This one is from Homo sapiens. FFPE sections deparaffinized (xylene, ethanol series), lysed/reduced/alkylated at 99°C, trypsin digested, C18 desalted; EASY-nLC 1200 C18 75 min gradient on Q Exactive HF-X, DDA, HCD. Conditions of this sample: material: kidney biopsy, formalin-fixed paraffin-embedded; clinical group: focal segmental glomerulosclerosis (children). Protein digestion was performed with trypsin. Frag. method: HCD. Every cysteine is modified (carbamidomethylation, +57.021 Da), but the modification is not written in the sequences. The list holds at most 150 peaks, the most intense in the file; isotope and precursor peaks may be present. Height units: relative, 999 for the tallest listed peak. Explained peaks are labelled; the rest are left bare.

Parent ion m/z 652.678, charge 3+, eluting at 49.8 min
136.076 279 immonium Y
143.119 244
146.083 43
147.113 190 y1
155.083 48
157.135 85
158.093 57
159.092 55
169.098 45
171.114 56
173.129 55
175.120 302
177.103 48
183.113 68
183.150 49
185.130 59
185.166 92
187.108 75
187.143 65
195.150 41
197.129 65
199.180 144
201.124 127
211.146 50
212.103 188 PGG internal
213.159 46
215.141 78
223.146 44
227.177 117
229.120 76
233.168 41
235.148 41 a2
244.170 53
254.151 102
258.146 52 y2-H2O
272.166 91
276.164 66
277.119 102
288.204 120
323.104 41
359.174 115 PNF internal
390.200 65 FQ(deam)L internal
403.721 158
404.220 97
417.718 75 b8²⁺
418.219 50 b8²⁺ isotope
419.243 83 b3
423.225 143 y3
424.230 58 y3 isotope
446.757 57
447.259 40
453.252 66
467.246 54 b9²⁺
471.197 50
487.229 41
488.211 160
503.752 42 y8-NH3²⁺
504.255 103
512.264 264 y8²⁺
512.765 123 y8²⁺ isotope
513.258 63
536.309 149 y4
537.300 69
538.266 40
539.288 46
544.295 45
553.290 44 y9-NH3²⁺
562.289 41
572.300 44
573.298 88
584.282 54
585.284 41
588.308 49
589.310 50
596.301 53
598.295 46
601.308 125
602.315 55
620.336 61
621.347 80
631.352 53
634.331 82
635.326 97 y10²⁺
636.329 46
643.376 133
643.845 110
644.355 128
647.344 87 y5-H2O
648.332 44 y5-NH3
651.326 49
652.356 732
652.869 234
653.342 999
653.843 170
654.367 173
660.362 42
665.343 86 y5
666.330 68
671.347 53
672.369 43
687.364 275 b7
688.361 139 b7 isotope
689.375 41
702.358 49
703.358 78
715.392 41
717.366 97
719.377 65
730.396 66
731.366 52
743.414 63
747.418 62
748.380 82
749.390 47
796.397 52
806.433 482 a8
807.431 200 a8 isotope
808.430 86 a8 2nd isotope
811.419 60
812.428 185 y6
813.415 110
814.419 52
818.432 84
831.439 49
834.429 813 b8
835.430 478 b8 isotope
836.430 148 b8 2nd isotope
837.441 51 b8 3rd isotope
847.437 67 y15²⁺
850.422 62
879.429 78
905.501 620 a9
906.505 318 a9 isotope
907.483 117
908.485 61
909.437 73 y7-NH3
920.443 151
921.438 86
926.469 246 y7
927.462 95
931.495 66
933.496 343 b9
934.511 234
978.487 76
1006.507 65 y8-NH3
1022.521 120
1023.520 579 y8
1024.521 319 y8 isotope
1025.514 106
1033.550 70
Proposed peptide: YVRPGGGFVPNFQ(deam)LFEK [fairly confident, 95%]
PTMs: deamidation on Q13
Theoretical neutral mass: 1954.9941 Da
Share of listed intensity explained: 43%
Source protein: Glutathione peroxidase 3 (GPX3, P22352)
Species: Homo sapiens
Residues whose order the peaks leave open: Y1-V2, P4-G7, F15-E16